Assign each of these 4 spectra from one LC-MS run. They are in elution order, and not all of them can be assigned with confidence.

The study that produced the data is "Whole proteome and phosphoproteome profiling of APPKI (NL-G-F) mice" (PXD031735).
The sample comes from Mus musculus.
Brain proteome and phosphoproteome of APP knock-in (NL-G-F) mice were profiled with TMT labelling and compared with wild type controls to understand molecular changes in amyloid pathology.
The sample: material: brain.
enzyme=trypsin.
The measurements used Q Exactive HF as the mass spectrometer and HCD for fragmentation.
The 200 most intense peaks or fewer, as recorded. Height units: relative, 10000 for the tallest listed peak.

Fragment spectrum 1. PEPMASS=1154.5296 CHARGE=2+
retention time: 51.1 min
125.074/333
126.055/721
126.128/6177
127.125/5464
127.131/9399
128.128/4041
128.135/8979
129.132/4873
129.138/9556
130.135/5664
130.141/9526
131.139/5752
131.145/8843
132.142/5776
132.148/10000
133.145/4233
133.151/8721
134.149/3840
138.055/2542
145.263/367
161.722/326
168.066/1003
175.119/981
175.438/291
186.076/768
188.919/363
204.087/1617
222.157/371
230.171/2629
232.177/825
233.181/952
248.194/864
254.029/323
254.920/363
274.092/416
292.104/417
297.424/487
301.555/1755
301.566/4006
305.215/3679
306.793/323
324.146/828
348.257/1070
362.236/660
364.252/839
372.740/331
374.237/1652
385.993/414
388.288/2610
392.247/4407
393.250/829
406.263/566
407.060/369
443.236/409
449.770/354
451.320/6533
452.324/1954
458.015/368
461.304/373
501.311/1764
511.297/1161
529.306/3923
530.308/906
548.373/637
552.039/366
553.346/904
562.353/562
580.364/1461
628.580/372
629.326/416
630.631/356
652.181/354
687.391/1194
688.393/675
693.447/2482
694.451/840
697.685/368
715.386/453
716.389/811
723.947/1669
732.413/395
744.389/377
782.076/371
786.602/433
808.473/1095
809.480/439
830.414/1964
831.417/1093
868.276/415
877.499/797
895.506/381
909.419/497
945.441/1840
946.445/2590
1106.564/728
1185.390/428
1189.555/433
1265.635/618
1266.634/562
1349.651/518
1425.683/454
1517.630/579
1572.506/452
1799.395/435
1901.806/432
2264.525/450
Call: (tmtpro)-SHWDDGTNDS(ph)DLEK(tmtpro) with an M+1 precursor
Probability correct: 85%
Not ruled out: (tmtpro)-SHWDDGT(ph)NDSDLEK(tmtpro) with an M+1 precursor (confidence 10%)
Mods: a TMTpro tag on the N-terminus, phosphorylation on S10 and a TMTpro tag on K14
Organism: Mus musculus
Peak assignments (top candidate): 451.320 -> y1+ | 580.364 -> y2+ | 693.447 -> y3+ | 808.473 -> y4+ | 392.247 -> b1+ | 529.306 -> b2+ | 715.386 -> b3+ | 830.414 -> b4+ | 945.441 -> b5+ | 562.353 -> y2-H2O+ | 877.499 -> y5-H3PO4+ | 1106.564 -> y7-H3PO4+ | 909.419 -> y13-H3PO4++ | 511.297 -> b2-H2O+ | 364.252 -> a1+ | 501.311 -> a2+ | 687.391 -> a3+ | 305.215 -> cleaved tag | 126.128 -> reporter ion | 127.125 -> reporter ion | 127.131 -> reporter ion | 128.128 -> reporter ion | 128.135 -> reporter ion | 129.132 -> reporter ion | 129.138 -> reporter ion | 130.135 -> reporter ion | 130.141 -> reporter ion | 131.139 -> reporter ion | 131.145 -> reporter ion | 132.142 -> reporter ion | 132.148 -> reporter ion | 133.145 -> reporter ion | 133.151 -> reporter ion | 134.149 -> reporter ion | 393.250 -> b1+ iso1 | 452.324 -> y1+ iso1 | 530.308 -> b2+ iso1 | 688.393 -> a3+ iso1 | 694.451 -> y3+ iso1 | 716.389 -> b3+ iso1 | 809.480 -> y4+ iso1 | 831.417 -> b4+ iso1 | 946.445 -> b5+ iso1

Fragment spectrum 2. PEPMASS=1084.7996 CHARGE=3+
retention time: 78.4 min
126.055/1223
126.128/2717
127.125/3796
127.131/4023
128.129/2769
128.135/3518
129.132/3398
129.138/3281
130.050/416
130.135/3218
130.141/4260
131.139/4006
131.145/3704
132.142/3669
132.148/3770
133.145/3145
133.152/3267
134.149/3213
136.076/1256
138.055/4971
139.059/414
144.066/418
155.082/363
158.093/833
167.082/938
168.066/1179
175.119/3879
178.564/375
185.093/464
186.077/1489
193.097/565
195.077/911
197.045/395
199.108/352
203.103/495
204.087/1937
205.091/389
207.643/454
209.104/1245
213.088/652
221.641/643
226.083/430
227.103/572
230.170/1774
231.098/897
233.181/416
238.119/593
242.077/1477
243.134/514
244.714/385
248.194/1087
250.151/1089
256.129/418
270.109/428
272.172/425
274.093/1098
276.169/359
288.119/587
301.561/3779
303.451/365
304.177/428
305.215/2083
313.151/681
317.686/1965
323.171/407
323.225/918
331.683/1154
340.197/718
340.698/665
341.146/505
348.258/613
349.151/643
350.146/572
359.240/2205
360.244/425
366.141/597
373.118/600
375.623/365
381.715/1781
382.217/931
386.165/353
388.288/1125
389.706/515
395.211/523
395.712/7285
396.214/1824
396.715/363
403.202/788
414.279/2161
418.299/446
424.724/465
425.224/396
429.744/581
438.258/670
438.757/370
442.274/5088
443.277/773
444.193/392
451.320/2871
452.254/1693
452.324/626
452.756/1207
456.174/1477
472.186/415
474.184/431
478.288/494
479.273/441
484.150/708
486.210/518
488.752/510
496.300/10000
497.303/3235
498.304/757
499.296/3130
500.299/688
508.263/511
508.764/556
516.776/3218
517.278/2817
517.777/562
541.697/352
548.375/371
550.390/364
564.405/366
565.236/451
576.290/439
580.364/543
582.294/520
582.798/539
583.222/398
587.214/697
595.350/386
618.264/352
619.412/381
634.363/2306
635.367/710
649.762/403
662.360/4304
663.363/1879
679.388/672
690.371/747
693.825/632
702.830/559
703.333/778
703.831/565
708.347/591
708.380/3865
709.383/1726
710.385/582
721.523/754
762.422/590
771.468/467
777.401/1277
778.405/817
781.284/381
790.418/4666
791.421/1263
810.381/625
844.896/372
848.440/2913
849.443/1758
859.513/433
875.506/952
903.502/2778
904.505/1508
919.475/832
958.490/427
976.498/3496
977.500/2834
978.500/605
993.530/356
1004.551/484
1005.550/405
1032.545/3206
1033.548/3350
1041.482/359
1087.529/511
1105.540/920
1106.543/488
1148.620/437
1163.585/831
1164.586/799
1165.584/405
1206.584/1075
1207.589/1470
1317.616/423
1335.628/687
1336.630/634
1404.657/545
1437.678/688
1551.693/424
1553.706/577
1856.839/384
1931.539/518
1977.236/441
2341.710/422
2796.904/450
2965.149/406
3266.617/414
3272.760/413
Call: (tmtpro)-HGYQLEMGS(ph)DVDTETEGAAS(ph)PDHALR with an M+2 precursor
Probability correct: 95%
Not ruled out: none close
Mods: a TMTpro tag on the N-terminus, phosphorylation on S9 and phosphorylation on S20
Organism: Mus musculus
Peak assignments: 175.119 -> y1+ | 359.240 -> y3+ | 496.300 -> y4+ | 708.380 -> y6+ | 442.274 -> b1+ | 221.641 -> b1++ | 499.296 -> b2+ | 250.151 -> b2++ | 662.360 -> b3+ | 331.683 -> b3++ | 790.418 -> b4+ | 395.712 -> b4++ | 903.502 -> b5+ | 452.254 -> b5++ | 1032.545 -> b6+ | 516.776 -> b6++ | 1163.585 -> b7+ | 582.294 -> b7++ | 158.093 -> y1-NH3+ | 478.288 -> y4-H2O+ | 479.273 -> y4-NH3+ | 690.371 -> y6-H2O+ | 777.401 -> y7-H3PO4+ | 848.440 -> y8-H3PO4+ | 424.724 -> y8-H3PO4++ | 919.475 -> y9-H3PO4+ | 976.498 -> y10-H3PO4+ | 488.752 -> y10-H3PO4++ | 1105.540 -> y11-H3PO4+ | 1206.584 -> y12-H3PO4+ | 1335.628 -> y13-H3PO4+ | 1551.693 -> y15-H3PO4+ | 508.263 -> b6-NH3++ | 1404.657 -> b10-H3PO4+ | 702.830 -> b10-H3PO4++ | 414.279 -> a1+ | 634.363 -> a3+ | 762.422 -> a4+ | 875.506 -> a5+ | 1004.551 -> a6+ | 185.093 -> int PD-CO | 203.103 -> int TE-CO | 209.104 -> int HA | 213.088 -> int PD | 231.098 -> int TE | 243.134 -> int LE | 270.109 -> int TEG-H2O | 288.119 -> int TEG | 349.151 -> int GYQ | 350.146 -> int PDH | 136.076 -> imm. Y | 305.215 -> cleaved tag | 126.128 -> reporter ion | 127.125 -> reporter ion | 127.131 -> reporter ion | 128.129 -> reporter ion | 128.135 -> reporter ion | 129.132 -> reporter ion | 129.138 -> reporter ion | 130.135 -> reporter ion | 130.141 -> reporter ion | 131.139 -> reporter ion | 131.145 -> reporter ion | 132.142 -> reporter ion | 132.148 -> reporter ion | 133.145 -> reporter ion | 133.152 -> reporter ion | 134.149 -> reporter ion | 360.244 -> y3+ iso1 | 396.214 -> b4++ iso1 | 396.715 -> b4++ iso2 | 425.224 -> y8-H3PO4++ iso1 | 443.277 -> b1+ iso1 | 452.756 -> b5++ iso1 | 497.303 -> y4+ iso1 | 498.304 -> y4+ iso2 | 500.299 -> b2+ iso1 | 508.764 -> b6-NH3++ iso1 | 517.278 -> b6++ iso1 | 517.777 -> b6++ iso2 | 582.798 -> b7++ iso1 | 635.367 -> a3+ iso1 | 663.363 -> b3+ iso1 | 703.333 -> b10-H3PO4++ iso1 | 703.831 -> b10-H3PO4++ iso2 | 709.383 -> y6+ iso1 | 710.385 -> y6+ iso2 | 778.405 -> y7-H3PO4+ iso1 | 791.421 -> b4+ iso1 | 849.443 -> y8-H3PO4+ iso1 | 904.505 -> b5+ iso1 | 977.500 -> y10-H3PO4+ iso1 | 978.500 -> y10-H3PO4+ iso2 | 1005.550 -> a6+ iso1 | 1033.548 -> b6+ iso1 | 1106.543 -> y11-H3PO4+ iso1 | 1164.586 -> b7+ iso1 | 1165.584 -> b7+ iso2 | 1207.589 -> y12-H3PO4+ iso1 | 1336.630 -> y13-H3PO4+ iso1

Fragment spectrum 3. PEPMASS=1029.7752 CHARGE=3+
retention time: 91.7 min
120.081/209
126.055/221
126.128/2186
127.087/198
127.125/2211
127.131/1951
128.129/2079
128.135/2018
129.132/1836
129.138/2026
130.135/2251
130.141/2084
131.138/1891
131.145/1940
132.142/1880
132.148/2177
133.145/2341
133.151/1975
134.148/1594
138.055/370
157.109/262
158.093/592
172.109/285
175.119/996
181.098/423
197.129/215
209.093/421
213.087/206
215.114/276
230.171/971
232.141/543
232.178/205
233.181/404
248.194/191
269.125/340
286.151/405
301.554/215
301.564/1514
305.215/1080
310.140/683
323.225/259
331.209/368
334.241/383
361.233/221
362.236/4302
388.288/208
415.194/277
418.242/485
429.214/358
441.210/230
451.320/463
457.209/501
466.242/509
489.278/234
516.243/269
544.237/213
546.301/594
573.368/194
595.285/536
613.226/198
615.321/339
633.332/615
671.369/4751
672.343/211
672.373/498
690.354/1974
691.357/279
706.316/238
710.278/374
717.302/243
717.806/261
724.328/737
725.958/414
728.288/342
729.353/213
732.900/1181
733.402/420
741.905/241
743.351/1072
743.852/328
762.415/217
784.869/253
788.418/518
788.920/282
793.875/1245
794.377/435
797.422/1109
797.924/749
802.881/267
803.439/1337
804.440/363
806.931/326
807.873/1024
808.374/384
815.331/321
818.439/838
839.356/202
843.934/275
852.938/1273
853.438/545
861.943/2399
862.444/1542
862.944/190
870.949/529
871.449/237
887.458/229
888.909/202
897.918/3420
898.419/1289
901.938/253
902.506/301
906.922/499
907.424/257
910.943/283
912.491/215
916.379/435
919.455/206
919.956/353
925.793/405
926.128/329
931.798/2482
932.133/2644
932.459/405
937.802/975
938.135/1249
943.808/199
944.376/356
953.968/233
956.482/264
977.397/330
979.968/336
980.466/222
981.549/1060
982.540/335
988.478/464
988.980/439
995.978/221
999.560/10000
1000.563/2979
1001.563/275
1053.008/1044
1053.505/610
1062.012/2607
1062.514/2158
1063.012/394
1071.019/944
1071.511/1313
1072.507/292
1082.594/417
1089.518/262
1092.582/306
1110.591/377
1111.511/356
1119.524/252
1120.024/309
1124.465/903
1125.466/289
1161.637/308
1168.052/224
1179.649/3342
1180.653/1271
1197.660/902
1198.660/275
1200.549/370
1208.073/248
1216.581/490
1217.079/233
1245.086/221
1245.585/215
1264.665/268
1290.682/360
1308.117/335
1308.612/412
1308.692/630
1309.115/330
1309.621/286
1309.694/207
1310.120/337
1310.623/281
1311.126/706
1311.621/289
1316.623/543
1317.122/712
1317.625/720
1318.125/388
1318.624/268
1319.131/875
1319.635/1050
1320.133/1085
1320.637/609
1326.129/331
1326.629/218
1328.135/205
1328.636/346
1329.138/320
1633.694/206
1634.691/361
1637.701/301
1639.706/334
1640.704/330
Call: no peptide assigned

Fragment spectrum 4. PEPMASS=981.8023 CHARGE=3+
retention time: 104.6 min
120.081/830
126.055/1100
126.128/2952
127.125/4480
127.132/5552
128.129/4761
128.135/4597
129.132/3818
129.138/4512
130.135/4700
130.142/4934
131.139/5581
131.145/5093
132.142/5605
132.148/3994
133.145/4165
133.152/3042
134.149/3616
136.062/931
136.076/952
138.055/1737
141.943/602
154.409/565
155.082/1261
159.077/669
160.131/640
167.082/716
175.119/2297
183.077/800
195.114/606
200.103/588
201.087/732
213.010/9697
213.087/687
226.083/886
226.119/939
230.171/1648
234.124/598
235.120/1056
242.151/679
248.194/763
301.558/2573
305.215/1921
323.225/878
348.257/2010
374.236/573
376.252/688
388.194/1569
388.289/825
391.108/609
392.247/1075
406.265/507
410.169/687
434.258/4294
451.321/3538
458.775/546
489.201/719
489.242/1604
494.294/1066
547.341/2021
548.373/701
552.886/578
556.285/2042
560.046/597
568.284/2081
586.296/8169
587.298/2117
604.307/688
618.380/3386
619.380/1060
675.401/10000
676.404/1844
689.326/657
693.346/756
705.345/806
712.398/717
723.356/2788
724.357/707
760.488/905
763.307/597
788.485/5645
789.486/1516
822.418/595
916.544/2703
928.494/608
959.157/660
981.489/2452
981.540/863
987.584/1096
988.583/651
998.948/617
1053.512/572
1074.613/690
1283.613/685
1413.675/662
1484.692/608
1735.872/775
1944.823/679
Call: (tmtpro)-ELAGLQASGTEAEAENFVHPTGSS(ph)R with an M+1 precursor
Probability correct: 55%
Not ruled out: (tmtpro)-ELAGLQASGTEAEAENFVHPTGS(ph)SR with an M+1 precursor (confidence 40%); (tmtpro)-ELAGLQASGTEAEAENFVHPT(ph)GSSR with an M+1 precursor (confidence 5%)
Organism: Mus musculus
Peak assignments (top candidate): 175.119 -> y1+ | 434.258 -> b1+ | 547.341 -> b2+ | 618.380 -> b3+ | 675.401 -> b4+ | 788.485 -> b5+ | 916.544 -> b6+ | 987.584 -> b7+ | 1074.613 -> b8+ | 388.194 -> y4-H3PO4+ | 489.242 -> y5-H3PO4+ | 586.296 -> y6-H3PO4+ | 723.356 -> y7-H3PO4+ | 822.418 -> y8-H3PO4+ | 1283.613 -> y12-H3PO4+ | 406.265 -> a1+ | 760.488 -> a5+ | 159.077 -> int AS | 183.077 -> int EA-H2O | 200.103 -> int QA | 201.087 -> int EA | 235.120 -> int HP | 242.151 -> int LQ | 120.081 -> imm. F | 305.215 -> cleaved tag | 126.128 -> reporter ion | 127.125 -> reporter ion | 127.132 -> reporter ion | 128.129 -> reporter ion | 128.135 -> reporter ion | 129.132 -> reporter ion | 129.138 -> reporter ion | 130.135 -> reporter ion | 130.142 -> reporter ion | 131.139 -> reporter ion | 131.145 -> reporter ion | 132.142 -> reporter ion | 132.148 -> reporter ion | 133.145 -> reporter ion | 133.152 -> reporter ion | 134.149 -> reporter ion | 587.298 -> y6-H3PO4+ iso1 | 619.380 -> b3+ iso1 | 676.404 -> b4+ iso1 | 724.357 -> y7-H3PO4+ iso1 | 789.486 -> b5+ iso1 | 988.583 -> b7+ iso1